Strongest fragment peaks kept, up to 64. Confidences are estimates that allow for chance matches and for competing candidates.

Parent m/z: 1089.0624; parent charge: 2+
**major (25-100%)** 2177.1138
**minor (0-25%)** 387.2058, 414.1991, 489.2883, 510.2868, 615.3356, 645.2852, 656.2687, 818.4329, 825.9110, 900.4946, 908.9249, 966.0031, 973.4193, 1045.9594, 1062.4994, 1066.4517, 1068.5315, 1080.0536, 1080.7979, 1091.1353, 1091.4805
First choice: EVGQIPIYYNHFSTGRPAK
Match confidence: toss-up
Observed mass: 2176.110 Da
Fragment ions: 414.1991 -> b4 | 825.9110 -> y14 2+ | 900.4946 -> b8 | 966.0031 -> y17-H2O 2+ | 1080.0536 -> parent-H2O 2+ | 2177.1138 -> parent

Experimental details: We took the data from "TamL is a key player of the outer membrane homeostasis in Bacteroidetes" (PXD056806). This one is from Flavobacterium johnsoniae. The sample: medium: CYE medium. Proteins were digested with trypsin. MS/MS acquired on timsTOF Pro.